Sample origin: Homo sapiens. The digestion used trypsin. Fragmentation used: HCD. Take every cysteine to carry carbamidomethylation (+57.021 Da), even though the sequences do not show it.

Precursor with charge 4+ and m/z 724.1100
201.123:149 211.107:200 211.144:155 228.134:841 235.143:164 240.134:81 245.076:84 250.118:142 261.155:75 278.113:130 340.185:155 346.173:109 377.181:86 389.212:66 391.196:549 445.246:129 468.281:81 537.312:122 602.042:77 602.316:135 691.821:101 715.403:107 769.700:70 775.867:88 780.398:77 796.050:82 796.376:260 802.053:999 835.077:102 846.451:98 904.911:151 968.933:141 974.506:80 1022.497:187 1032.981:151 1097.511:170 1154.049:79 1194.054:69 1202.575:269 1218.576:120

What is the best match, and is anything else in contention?
LNYVPLEKQEEERQDGGQNESFKR
Estimated confidence: 0.99

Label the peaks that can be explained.
537.31 [y4], 780.40 [y6 +NE], 1022.50 [y9 +GGQ], 775.87 [y13^2], 904.91 [y15^2 +EE], 968.93 [y16^2 +Q], 1032.98 [y17^2 +K], 1097.51 [y18^2 +E], 1154.05 [y19^2 +L], 769.70 [y19^3], 1202.58 [y20^2 +P], 802.05 [y20^3], 835.08 [y21^3 +V], 228.13 [b2 +LN], 391.20 [b3 +Y], 1194.05 [y20-NH3^2], 211.11 [b2-NH3], 211.14 [int. PL], 250.12 [int. NY-CO], 278.11 [int. NY], 340.19 [int. PLE], 377.18 [int. NYV], 468.28 [int. PLEK]

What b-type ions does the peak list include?
b2 and b3.